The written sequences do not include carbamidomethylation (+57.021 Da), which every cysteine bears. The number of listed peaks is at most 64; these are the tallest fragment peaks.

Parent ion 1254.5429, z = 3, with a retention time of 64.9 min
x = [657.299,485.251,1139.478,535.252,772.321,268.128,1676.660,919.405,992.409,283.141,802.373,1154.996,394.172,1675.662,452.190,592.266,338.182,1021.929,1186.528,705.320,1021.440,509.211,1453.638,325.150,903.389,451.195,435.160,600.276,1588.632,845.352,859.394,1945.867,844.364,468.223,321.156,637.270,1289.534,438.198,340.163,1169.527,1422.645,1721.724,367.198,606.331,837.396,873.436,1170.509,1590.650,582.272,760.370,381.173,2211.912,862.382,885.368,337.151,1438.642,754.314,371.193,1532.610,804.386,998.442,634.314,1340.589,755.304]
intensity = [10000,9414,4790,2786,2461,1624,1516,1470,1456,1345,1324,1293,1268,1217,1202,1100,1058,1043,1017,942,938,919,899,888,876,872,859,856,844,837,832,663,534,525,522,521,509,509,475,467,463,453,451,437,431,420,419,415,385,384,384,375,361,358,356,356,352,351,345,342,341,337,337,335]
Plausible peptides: {"GPQGH[Oxidation]QGP[Oxidation]AGPP[Oxidation]GP[Oxidation]PGPP[Oxidation]GP[Oxidation]PGVSGGGYDFGYDGDFYR": "doubtful, 20%", "GP[Oxidation]QGHQGP[Oxidation]AGPP[Oxidation]GP[Oxidation]PGPP[Oxidation]GP[Oxidation]PGVSGGGYDFGYDGDFYR": "doubtful, 15%", "none of these": "leaning, 65%"}
The fragments leave the site open.
Precursor neutral mass: 3760.607 Da
Fragment assignments (best match):
- 338.182: y2 +YR
- 485.251: y3 +F
- 600.276: y4 +D
- 657.299: y5 +G
- 772.321: y6 +D
- 992.409: y8 +GY
- 1139.478: y9 +F
- 1588.632: y14
- 1675.662: y15 +S
- 1021.440: y19^2
- 2211.912: y21 +P[Oxidation]G
- 1154.996: y22^2 +P
- 283.141: b3 +GPQ
- 340.163: b4 +G
- 862.382: b9
- 919.405: b10 +G
- 1186.528: b13 +PP[Oxidation]G
- 1453.638: b16 +P[Oxidation]PG
- 321.156: y2-NH3
- 468.223: y3-NH3
- 582.272: y4-H2O
- 754.314: y6-H2O
- 755.304: y6-NH3
- 844.364: b9-H2O
- 845.352: b9-NH3
- 451.195: b10-H2O^2
- 998.442: b11-H2O
- 268.128: internal-GPP[Oxidation]
- 325.150: internal-GPP[Oxidation]G
- 367.198: internal-P[Oxidation]PGV
- 438.198: internal-P[Oxidation]GP[Oxidation]PG
- 452.190: internal-H[Oxidation]QGP[Oxidation]
- 535.252: internal-PP[Oxidation]GP[Oxidation]PG
- 1676.660: y15 iso1

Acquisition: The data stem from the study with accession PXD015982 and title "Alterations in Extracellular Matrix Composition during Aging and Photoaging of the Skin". Sample origin: Homo sapiens. Recorded for this sample: material: skin, inner arm (sun-protected); extract: insoluble ECM fraction (CNBr digest). The proteins underwent trypsin digestion. Instrument and fragmentation method: LTQ Orbitrap Velos, HCD.